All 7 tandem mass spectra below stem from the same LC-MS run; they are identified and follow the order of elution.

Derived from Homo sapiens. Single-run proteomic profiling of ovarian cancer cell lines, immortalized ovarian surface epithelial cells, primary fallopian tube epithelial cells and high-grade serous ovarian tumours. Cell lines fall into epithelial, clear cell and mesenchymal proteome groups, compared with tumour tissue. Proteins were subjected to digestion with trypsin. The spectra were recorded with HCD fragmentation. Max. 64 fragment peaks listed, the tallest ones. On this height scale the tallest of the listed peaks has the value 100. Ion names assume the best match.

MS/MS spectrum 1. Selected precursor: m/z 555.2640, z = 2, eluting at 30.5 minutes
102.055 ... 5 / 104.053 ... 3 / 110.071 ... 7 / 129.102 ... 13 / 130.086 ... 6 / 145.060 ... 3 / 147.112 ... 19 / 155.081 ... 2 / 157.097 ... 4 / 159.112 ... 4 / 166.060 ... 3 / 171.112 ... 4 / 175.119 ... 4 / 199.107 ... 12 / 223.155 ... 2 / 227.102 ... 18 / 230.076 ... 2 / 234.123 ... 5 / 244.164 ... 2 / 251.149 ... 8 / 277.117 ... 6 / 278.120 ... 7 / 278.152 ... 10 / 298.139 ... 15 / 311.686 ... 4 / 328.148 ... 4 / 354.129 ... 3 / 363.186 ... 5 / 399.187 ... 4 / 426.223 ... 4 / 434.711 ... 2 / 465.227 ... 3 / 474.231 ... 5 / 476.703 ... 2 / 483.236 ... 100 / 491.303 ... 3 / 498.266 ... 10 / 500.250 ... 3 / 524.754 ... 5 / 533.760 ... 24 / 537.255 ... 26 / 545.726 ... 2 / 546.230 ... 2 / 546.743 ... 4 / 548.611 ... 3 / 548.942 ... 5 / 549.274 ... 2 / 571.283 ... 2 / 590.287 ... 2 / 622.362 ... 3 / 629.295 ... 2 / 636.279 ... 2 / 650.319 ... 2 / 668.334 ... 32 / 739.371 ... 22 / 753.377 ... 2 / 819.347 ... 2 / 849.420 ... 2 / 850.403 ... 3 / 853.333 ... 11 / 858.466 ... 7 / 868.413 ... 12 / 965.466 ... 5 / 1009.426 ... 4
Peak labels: [(147.11, "y1 +K"), (363.19, "y3 +SE"), (500.25, "y4 +H"), (571.28, "y5 +A"), (668.33, "y6 +P"), (739.37, "y7 +A"), (868.41, "y8 +E"), (434.71, "y8++"), (965.47, "y9 +P"), (483.24, "y9++"), (145.06, "b1 +[+43.0058]-T"), (129.10, "y1-H2O"), (130.09, "y1-NH3"), (650.32, "y6-H2O"), (850.40, "y8-H2O"), (474.23, "y9-H2O++"), (199.11, "int. PE-CO"), (227.10, "int. PE"), (298.14, "int. PEA"), (102.06, "Imm-E"), (110.07, "Imm-H")]
Best hit: [+43.0058]-TPEAPAHSEK
Assignment confidence: almost certain
Source protein: SPATS2-like protein (SPATS2L, Q9NUQ6)

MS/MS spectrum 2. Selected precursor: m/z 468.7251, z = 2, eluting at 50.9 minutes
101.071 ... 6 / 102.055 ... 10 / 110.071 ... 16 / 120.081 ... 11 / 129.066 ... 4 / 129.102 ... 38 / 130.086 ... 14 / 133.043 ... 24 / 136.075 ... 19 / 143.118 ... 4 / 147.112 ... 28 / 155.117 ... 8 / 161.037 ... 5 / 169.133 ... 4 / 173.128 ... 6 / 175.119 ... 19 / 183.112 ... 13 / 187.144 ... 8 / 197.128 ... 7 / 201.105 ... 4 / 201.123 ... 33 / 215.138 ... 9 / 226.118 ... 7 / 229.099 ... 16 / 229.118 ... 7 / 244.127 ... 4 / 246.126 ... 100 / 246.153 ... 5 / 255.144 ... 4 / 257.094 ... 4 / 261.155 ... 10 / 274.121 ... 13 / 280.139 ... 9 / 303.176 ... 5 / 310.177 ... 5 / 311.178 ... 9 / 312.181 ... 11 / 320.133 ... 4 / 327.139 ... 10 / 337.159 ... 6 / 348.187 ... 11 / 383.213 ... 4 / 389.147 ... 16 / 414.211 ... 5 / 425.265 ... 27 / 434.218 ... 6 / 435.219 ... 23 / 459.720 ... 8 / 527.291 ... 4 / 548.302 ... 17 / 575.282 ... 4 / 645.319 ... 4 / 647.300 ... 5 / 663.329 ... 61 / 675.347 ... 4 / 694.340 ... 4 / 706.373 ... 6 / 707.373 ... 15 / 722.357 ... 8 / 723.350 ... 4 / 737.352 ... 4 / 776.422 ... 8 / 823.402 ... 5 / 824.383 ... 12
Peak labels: [(147.11, "y1 +K"), (261.16, "y2 +N"), (348.19, "y3 +S"), (435.22, "y4 +S"), (548.30, "y5 +L"), (663.33, "y6 +D"), (274.12, "b2 +C[+57.0215]L"), (389.15, "b3 +D"), (129.10, "y1-H2O"), (130.09, "y1-NH3"), (244.13, "y2-NH3"), (645.32, "y6-H2O"), (133.04, "a1"), (246.13, "a2"), (459.72, "precursor-H2O++"), (173.13, "int. LS-CO"), (183.11, "int. LS-H2O"), (201.12, "int. LS"), (229.12, "int. LD")]
Best hit: C[+57.0215]LDLSSNK
Assignment confidence: almost certain
Source protein: Amphoterin-induced protein 2 (AMIGO2, Q86SJ2)

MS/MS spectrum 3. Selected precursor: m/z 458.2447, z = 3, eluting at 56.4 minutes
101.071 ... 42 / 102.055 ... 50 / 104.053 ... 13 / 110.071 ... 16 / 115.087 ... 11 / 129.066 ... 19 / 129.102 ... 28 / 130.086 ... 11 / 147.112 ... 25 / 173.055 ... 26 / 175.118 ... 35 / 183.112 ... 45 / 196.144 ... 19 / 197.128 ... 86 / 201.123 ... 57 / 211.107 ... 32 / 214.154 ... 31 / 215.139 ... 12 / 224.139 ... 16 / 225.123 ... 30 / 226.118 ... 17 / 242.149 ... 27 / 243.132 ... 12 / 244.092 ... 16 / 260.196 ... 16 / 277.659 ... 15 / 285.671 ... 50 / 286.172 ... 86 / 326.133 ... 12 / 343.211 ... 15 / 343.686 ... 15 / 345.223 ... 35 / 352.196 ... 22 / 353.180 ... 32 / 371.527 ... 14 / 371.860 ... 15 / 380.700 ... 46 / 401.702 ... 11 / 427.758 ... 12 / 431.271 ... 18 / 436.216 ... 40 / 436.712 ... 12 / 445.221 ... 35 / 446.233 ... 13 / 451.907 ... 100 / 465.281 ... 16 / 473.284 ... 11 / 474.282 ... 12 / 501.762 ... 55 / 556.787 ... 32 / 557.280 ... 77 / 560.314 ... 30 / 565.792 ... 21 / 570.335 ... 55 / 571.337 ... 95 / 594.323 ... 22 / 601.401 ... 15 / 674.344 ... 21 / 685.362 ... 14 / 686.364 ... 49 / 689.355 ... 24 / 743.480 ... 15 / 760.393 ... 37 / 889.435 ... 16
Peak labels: [(147.11, "y1 +K"), (431.27, "y3 +QR"), (560.31, "y4 +E"), (689.36, "y5 +E"), (760.39, "y6 +A"), (380.70, "y6++"), (889.44, "y7 +E"), (445.22, "y7++"), (501.76, "y8++ +L"), (565.79, "y9++ +Q"), (242.15, "b2 +QL"), (129.10, "y1-H2O"), (130.09, "y1-NH3"), (436.22, "y7-H2O++"), (436.71, "y7-NH3++"), (556.79, "y9-H2O++"), (557.28, "y9-NH3++"), (224.14, "b2-H2O"), (225.12, "b2-NH3"), (352.20, "b3-H2O"), (353.18, "b3-NH3"), (465.28, "b4-H2O"), (594.32, "b5-H2O"), (101.07, "a1"), (214.15, "a2"), (451.91, "precursor-H2O+++"), (686.36, "precursor++"), (215.14, "int. LE-CO"), (243.13, "int. LE"), (102.06, "Imm-E")]
Best hit: QLQLEAEEQRK via the M+1 peak
Assignment confidence: highly likely
Source protein: Leucine-rich repeat-containing protein 47 (LRRC47, Q8N1G4)

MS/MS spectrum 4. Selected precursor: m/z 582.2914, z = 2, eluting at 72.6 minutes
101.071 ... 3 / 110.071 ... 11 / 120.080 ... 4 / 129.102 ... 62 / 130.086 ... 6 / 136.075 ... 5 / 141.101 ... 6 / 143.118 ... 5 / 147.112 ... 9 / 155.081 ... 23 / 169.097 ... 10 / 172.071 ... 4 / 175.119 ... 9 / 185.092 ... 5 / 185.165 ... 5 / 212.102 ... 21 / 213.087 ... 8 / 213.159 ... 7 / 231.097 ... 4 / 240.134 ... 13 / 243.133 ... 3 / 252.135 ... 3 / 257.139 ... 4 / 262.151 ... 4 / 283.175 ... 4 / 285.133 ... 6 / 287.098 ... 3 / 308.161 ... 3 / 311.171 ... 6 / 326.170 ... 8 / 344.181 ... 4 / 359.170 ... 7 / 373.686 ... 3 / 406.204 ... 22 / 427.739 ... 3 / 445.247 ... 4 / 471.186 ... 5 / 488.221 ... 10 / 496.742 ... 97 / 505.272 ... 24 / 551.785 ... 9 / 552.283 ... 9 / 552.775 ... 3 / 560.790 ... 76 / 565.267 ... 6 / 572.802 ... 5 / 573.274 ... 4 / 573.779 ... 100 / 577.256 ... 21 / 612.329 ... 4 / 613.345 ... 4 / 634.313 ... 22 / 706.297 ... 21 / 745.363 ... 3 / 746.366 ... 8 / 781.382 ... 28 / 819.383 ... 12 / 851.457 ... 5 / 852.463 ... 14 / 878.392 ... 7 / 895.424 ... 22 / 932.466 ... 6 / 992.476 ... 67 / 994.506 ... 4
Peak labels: [(175.12, "y1 +R"), (262.15, "y2 +S"), (406.20, "y4 +GS"), (505.27, "y5 +V"), (634.31, "y6 +E"), (781.38, "y7 +F"), (895.42, "y8 +N"), (992.48, "y9 +P"), (496.74, "y9++"), (878.39, "y8-NH3"), (252.14, "b2-NH3"), (573.78, "precursor-NH3++"), (212.10, "int. PN"), (359.17, "int. PNF"), (120.08, "Imm-F")]
Best hit: [+43.0058]-KPNFEVGSSR
Assignment confidence: almost certain
Source protein: Anamorsin (CIAPIN1, Q6FI81)

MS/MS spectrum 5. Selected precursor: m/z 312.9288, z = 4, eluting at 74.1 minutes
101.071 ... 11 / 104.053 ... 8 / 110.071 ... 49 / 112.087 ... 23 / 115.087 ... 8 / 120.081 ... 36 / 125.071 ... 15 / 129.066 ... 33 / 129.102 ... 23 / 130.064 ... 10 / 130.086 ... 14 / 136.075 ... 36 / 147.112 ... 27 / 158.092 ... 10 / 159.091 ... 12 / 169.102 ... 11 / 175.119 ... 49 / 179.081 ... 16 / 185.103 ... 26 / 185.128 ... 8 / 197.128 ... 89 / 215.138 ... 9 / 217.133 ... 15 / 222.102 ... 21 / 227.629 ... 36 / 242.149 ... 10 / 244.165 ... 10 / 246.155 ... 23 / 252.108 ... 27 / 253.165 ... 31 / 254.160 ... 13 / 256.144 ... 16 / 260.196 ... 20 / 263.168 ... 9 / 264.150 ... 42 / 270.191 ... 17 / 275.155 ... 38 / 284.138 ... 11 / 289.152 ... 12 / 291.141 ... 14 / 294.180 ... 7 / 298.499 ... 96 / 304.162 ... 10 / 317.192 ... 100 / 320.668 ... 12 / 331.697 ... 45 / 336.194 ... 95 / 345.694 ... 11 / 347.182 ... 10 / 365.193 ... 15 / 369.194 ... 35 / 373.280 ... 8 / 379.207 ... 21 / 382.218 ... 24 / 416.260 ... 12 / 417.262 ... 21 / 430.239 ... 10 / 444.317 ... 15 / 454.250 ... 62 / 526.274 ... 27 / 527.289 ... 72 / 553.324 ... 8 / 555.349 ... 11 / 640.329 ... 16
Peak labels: [(175.12, "y1 +R"), (246.16, "y2 +A"), (317.19, "y3 +A"), (454.25, "y4 +H"), (227.63, "y4++"), (640.33, "y5 +W"), (320.67, "y5++"), (369.19, "y6++ +P"), (298.50, "y7+++ +R"), (336.19, "y8+++ +L"), (158.09, "y1-NH3"), (215.14, "a2"), (553.32, "int. LRPW"), (110.07, "Imm-H"), (112.09, "Imm-R-NH3"), (159.09, "Imm-W")]
Best hit: EILRPWHAAR
Assignment confidence: almost certain
Source protein: Metastasis-associated protein MTA1 (MTA1, Q13330)

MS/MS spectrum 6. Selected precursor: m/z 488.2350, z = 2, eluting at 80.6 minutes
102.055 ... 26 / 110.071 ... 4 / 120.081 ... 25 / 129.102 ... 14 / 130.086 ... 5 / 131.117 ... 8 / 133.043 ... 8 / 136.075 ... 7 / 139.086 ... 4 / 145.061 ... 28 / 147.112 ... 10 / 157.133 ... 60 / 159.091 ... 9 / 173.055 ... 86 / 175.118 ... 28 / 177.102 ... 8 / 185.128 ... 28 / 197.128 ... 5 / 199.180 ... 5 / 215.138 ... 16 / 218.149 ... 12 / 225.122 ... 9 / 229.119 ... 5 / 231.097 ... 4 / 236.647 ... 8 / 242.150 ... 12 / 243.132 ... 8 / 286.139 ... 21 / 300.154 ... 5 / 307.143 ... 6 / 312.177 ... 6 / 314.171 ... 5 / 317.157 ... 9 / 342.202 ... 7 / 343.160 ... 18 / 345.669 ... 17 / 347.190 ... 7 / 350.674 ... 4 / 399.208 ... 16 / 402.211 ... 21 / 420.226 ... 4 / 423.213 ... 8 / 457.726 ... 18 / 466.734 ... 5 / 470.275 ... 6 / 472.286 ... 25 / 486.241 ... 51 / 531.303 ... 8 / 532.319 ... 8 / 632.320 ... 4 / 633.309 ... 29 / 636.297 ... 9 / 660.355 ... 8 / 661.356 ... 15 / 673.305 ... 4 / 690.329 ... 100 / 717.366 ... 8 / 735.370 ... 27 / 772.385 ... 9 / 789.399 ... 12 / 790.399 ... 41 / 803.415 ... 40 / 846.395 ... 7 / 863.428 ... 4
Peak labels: [(175.12, "y1 +R"), (312.18, "y2 +H"), (399.21, "y3 +S"), (486.24, "y4 +S"), (633.31, "y5 +F"), (317.16, "y5++"), (690.33, "y6 +G"), (345.67, "y6++"), (803.42, "y7 +L"), (402.21, "y7++"), (173.06, "b1 +[+43.0058]-E"), (286.14, "b2 +L"), (343.16, "b3 +G"), (673.31, "y6-NH3"), (145.06, "a1"), (102.06, "Imm-E"), (110.07, "Imm-H"), (120.08, "Imm-F")]
Best hit: [+43.0058]-ELGFSSHR
Assignment confidence: almost certain
Source protein: RNA cytidine acetyltransferase (NAT10, Q9H0A0)

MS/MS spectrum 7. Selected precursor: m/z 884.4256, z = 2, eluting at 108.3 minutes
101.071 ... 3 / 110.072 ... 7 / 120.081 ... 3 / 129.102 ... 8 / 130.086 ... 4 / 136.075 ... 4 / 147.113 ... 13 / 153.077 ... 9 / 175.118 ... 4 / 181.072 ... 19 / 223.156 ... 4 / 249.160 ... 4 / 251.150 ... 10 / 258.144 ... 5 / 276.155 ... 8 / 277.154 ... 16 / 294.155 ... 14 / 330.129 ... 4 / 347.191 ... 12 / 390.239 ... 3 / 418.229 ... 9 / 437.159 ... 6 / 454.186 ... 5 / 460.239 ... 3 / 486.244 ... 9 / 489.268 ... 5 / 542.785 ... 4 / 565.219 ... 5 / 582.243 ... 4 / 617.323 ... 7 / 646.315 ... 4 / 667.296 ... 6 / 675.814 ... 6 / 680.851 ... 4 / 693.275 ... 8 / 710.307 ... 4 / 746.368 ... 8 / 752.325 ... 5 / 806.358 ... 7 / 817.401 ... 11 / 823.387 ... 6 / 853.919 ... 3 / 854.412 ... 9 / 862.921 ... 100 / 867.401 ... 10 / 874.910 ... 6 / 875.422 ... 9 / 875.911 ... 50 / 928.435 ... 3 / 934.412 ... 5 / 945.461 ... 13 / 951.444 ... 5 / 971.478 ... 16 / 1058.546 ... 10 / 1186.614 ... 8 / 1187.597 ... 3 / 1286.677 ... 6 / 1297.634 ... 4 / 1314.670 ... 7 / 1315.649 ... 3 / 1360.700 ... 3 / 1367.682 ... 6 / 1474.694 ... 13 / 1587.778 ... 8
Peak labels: [(147.11, "y1 +K"), (276.16, "y2 +E"), (347.19, "y3 +A"), (418.23, "y4 +A"), (489.27, "y5 +A"), (617.32, "y6 +Q"), (746.37, "y7 +E"), (817.40, "y8 +A"), (945.46, "y9 +Q"), (1058.55, "y10 +L"), (1186.61, "y11 +Q"), (1314.67, "y12 +Q"), (1474.69, "y13 +C[+57.0215]"), (1587.78, "y14 +L"), (181.07, "b1 +[+43.0058]-H"), (294.16, "b2 +L"), (454.19, "b3 +C[+57.0215]"), (582.24, "b4 +Q"), (710.31, "b5 +Q"), (823.39, "b6 +L"), (951.44, "b7 +Q"), (675.81, "b11++"), (129.10, "y1-H2O"), (130.09, "y1-NH3"), (258.14, "y2-H2O"), (928.44, "y9-NH3"), (1297.63, "y12-NH3"), (565.22, "b4-NH3"), (693.28, "b5-NH3"), (806.36, "b6-NH3"), (934.41, "b7-NH3"), (667.30, "b11-NH3++"), (153.08, "a1"), (875.42, "precursor-H2O++"), (875.91, "precursor-NH3++"), (101.07, "Imm-Q"), (110.07, "Imm-H")]
Best hit: [+43.0058]-HLC[+57.0215]QQLQAEQAAAEK
Assignment confidence: almost certain
Source protein: Nuclear mitotic apparatus protein 1 (NUMA1, Q14980)